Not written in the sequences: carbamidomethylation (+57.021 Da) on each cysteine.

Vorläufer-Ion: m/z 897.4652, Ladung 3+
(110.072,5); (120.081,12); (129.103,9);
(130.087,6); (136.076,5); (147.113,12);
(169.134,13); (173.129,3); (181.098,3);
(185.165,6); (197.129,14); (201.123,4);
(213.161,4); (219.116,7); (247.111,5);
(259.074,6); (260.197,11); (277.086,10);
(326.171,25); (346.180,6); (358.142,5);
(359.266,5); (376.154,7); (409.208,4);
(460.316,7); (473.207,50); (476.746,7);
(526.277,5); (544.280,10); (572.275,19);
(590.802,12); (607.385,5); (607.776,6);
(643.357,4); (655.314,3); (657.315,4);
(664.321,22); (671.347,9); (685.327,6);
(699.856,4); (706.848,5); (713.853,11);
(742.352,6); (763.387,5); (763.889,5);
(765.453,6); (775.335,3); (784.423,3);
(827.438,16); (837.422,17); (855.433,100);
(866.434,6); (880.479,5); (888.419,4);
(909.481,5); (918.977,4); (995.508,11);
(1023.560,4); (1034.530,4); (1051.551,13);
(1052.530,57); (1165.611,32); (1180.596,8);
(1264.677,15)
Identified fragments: imm F 120.081; y1-H2O 129.103; y1-NH3 130.087; y1 147.113; internal PV-CO 169.134; internal TV-CO 173.129; internal VI-CO 185.165; internal PV 197.129; internal TV 201.123; internal VI 213.161; internal M[Oxidation]V-CO 219.116; internal M[Oxidation]V 247.111; internal EM[Oxidation]-H2O 259.074; y2 260.197; internal EM[Oxidation] 277.086; internal PVE 326.171; internal M[Oxidation]VV 346.180; internal VEM[Oxidation]-H2O 358.142; y3 359.266; internal VEM[Oxidation] 376.154; y4 460.316; internal PVEM[Oxidation] 473.207; b9++ 476.746; b10++ 526.277; internal PVEM[Oxidation]V 572.275; b11++ 590.802; y5 607.385; b12-H2O++ 655.314; b12++ 664.321; internal PVEM[Oxidation]VV 671.347; b6 685.327; b13++ 713.853; b7 742.352; b14++ 763.387; b14++ iso1 763.889; y7 765.453; a8 827.438; b8-H2O 837.422; b8 855.433; y8 880.479; y17-H2O++ 909.481; y9 995.508; a10 1023.560; b10-NH3 1034.530; b10 1051.551; y10 1052.530; y11 1165.611; b11 1180.596; y12 1264.677
Ranking:
1. EQARAEGIPVEM[Oxidation]VVIGDDSAFTVLK (prob. 99%)
Modifications: oxidation on M12 | Theoretical neutral mass: 2689.3633 Da | Explained intensity: 90% | From protein: Triokinase/FMN cyclase (TKFC, Q3LXA3) | Protein positions: 123-147 | Neutral mass: 2689.374 Da

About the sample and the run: The sample originates from Homo sapiens. Experimental condition: method: Q Exactive, LC-MS/MS. The protease used was trypsin. The fragments were produced by HCD.